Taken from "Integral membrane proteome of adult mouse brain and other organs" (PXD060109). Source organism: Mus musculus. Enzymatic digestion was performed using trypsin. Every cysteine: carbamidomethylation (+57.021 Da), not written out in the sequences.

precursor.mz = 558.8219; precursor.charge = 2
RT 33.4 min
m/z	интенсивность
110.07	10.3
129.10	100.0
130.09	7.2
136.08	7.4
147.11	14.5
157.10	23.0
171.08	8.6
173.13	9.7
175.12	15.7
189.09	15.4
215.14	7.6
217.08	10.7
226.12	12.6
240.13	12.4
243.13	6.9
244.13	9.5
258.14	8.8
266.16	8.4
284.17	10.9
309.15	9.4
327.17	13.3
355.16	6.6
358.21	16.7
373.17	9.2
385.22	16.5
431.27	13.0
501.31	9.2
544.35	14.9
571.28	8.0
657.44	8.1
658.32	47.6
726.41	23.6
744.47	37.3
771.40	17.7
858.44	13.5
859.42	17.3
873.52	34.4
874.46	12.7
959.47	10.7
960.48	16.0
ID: DKESLLAGKR 0.99
Monoisotopic mass: 1115.6299 Da | Matched intensity: 26% | Bonds covered: 7 of 9 | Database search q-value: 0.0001 | Precursor neutral mass: 1115.629 Da
Fragment assignments:
175.12 → y(1)+
226.12 → b(2)-H2O+
244.13 → b(2)+
355.16 → b(3)-H2O+
373.17 → b(3)+
431.27 → y(4)+
501.31 → y(9)++
544.35 → y(5)+
657.44 → y(6)+
744.47 → y(7)+
873.52 → y(8)+